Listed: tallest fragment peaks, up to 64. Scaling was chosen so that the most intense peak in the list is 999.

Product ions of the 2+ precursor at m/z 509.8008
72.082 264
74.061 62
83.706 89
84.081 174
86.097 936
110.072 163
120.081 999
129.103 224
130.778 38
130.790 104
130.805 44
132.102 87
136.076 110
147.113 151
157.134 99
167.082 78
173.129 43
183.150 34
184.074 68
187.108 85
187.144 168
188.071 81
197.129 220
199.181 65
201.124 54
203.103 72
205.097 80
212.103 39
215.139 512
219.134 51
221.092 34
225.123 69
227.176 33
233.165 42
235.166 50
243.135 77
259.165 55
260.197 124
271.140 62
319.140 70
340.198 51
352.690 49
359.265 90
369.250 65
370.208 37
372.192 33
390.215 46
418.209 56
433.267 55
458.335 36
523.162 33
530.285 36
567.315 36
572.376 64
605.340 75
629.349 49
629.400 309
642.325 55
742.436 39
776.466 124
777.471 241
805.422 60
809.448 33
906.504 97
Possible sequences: {"ELFGNVVLK": "99%"}
Formula: C48H79N11O13
Theoretical neutral mass: 1017.5859 Da
Explained intensity: 60%
Bonds covered: 7 of 8
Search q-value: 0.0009
Taxon: Homo sapiens
Precursor neutral mass: 1017.587 Da
Peak identities: 147.113 (y1), 260.197 (y2), 359.265 (y3), 458.335 (y4), 572.376 (y5), 629.400 (y6), 776.466 (y7), 243.135 (b2), 129.103 (y1-H2O), 225.123 (b2-H2O), 372.192 (b3-H2O), 642.325 (b6-H2O), 215.139 (a2), 205.097 (int. FG), 271.140 (int. GNV), 319.140 (int. FGN), 370.208 (int. GNVV), 418.209 (int. FGNV), 72.082 (imm(V)), 84.081 (imm(K-NH3)), 86.097 (imm(L/I)), 120.081 (imm(F))

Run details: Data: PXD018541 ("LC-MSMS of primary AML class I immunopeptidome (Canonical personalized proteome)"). The origin of the sample is Homo sapiens. Recorded for this sample: material: leukemic blasts; clinical group: acute myeloid leukemia; extract: MHC class I peptides. The experiment did not involve protease digestion of the sample. What were the spectra measured on? Q Exactive HF.